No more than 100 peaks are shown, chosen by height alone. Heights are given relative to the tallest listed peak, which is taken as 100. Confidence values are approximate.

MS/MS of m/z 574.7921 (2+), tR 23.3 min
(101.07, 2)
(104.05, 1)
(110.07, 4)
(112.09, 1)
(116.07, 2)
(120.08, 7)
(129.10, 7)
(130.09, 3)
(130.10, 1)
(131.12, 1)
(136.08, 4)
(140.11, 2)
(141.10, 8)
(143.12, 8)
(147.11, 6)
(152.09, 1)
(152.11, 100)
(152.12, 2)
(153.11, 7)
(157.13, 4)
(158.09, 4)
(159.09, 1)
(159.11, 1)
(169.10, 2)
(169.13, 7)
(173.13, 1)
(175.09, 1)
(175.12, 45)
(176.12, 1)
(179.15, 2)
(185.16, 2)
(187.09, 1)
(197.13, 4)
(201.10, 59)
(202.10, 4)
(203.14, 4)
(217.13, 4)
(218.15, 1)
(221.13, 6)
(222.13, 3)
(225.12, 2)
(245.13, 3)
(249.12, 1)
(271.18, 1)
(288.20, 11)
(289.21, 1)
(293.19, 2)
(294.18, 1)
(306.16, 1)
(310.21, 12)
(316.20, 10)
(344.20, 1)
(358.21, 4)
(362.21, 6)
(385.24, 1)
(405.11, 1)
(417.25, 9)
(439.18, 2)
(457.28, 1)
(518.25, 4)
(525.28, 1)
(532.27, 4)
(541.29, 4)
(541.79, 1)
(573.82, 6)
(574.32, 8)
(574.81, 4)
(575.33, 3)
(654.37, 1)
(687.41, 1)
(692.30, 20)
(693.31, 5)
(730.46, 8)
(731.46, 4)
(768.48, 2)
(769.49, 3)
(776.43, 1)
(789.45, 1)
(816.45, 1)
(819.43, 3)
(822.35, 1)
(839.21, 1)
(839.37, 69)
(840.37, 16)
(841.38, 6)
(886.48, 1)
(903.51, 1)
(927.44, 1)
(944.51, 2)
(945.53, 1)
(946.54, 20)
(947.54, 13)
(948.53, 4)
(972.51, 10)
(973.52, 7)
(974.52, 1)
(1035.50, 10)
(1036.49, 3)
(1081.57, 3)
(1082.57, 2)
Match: LK[Crotonyl]FC[Carbamidomethyl]DELR
Match probability: 0.99
Formula: C51H81N13O15S
Calculated mass: 1147.5696 Da
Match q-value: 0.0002
Stretches of unproven order: none
Labelled peaks: 112.09 imm R-NH3, 120.08 imm F, 158.09 y(1)-NH3, 175.12 y(1), 176.12 y(1) isotope, 271.18 y(2)-NH3, 288.20 y(2), 289.21 y(2) isotope, 293.19 b(2)-NH3, 310.21 b(2), 405.11 internal C[Carbamidomethyl]DE, 417.25 y(3), 457.28 b(3), 518.25 y(7)++, 532.27 y(4), 692.30 y(5), 693.31 y(5) isotope, 822.35 y(6)-NH3, 839.37 y(6), 840.37 y(6) isotope, 841.38 y(6) 2nd isotope, 1035.50 y(7), 1036.49 y(7) isotope

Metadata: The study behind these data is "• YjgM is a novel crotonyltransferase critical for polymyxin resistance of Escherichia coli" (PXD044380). The sample was sourced from Escherichia coli. The sample: material: whole-cell protein; genotype: wild type; extract: crotonyl-lysine peptide enrichment. The enzyme used for digestion was trypsin. The spectra come from Q Exactive, and fragmentation was by HCD.